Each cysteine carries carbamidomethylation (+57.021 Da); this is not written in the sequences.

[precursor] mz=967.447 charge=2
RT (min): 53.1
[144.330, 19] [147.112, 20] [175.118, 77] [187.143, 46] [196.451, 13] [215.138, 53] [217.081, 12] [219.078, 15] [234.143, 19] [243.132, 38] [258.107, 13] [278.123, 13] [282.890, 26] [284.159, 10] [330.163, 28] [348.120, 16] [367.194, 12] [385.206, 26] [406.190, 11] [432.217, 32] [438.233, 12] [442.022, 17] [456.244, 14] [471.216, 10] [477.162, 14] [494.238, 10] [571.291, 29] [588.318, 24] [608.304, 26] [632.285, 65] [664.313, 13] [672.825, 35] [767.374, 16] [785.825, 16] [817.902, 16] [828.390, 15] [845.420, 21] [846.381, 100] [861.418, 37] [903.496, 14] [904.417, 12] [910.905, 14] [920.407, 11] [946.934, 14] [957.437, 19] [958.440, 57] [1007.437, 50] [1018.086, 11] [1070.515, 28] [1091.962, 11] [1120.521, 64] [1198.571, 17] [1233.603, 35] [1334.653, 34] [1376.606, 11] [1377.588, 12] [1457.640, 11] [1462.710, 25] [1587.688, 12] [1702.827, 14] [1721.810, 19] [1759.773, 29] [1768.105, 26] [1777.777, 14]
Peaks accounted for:
175.118 y1
215.138 a2
217.081 internal ES
219.078 internal SM
243.132 b2
258.107 internal EQ
330.163 b3
348.120 internal ESM
432.217 y3
477.162 internal ESME
571.291 y4-NH3
588.318 y4
608.304 y9(2+)
664.313 y10-NH3(2+)
672.825 y10(2+)
828.390 y6-NH3
845.420 y6
846.381 y13(2+)
910.905 y14(2+)
957.437 y7-NH3
958.440 prec-H2O(2+)
1070.515 y8-NH3
1198.571 y9-NH3
1587.688 y12-NH3
1759.773 b14
Putative peptide: IESMEEQLEQERQER
Estimated probability: 99%
Modified residues: none; Molecular formula: C77H128N24O32S; Calculated monoisotopic mass: 1932.8847 Da; Bond coverage: 9 of 14; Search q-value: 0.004; Source protein: Myosin-10-like (myh14, A0A671X9Y8); Location: 1883-1897; Organism: Sparus aurata; Neutral mass: 1932.879 Da; Residues whose order the peaks leave open: M4-E5, Q7-E9, Q10-E11, Q13-E14

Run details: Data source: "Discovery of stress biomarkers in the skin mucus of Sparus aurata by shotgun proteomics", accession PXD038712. Sample species: Sparus aurata. The sample: material: skin mucus; treatment: hypoxia. The digest was prepared with trypsin. Run on Q Exactive.